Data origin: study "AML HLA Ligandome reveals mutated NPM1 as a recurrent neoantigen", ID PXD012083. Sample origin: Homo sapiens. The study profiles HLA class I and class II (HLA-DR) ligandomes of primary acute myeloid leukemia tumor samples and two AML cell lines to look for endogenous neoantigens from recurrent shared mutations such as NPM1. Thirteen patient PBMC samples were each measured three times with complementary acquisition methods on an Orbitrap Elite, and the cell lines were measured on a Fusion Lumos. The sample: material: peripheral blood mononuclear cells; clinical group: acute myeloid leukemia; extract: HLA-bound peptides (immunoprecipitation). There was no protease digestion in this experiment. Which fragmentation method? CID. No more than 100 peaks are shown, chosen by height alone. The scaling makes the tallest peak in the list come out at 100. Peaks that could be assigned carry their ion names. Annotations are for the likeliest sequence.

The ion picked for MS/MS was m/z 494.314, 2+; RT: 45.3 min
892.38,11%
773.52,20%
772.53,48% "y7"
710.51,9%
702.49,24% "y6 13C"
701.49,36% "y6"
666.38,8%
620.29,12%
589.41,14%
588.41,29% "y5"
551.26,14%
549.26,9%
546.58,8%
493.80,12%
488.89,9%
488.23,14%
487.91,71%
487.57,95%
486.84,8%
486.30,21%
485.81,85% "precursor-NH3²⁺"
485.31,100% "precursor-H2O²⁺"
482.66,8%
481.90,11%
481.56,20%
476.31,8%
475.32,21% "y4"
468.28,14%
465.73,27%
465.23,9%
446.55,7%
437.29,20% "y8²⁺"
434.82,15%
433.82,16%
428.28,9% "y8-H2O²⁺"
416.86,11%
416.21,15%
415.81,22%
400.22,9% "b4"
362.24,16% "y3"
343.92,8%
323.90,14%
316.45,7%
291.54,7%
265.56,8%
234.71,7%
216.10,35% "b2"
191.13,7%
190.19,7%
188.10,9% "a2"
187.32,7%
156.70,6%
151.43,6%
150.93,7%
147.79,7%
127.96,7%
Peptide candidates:
- NTALLLSKK [99%]
PTMs: none
Molecular formula: C44H82N12O13
Explained intensity: 41%
Backbone bonds with an ion: 6 of 8
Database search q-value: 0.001
Source protein: Transcription intermediary factor 1-beta (TRIM28, Q13263)
Residues: 358-366